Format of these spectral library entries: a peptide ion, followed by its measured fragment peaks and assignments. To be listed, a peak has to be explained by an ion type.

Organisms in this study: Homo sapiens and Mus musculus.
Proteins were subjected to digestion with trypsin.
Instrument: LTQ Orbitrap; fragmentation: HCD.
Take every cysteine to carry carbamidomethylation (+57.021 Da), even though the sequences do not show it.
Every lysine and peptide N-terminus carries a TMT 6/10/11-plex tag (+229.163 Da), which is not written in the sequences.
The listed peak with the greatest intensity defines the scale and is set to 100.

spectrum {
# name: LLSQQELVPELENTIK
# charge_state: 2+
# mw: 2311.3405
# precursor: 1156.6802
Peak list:
230.170;100% cleaved tag
928.528;71% b6
343.254;54% b1
376.275;44% y1
1041.612;41% b7
456.338;38% b2
1173.673;38% y8 iso1
1172.670;35% y8
799.486;28% b5
315.259;27% a1
543.370;23% b3
671.428;21% b4
1140.681;18% b8
489.359;17% y2
704.449;16% y4
227.102;15% internal-PE
900.534;15% a6
590.407;12% y3
771.491;11% a5
1013.616;10% a7
340.186;10% internal-PEL
643.433;8% a4
469.228;7% internal-PELE
428.343;7% a2
946.574;7% y6
653.418;7% b4-H2O
833.491;6% y5
}
Confidence in the match: 99%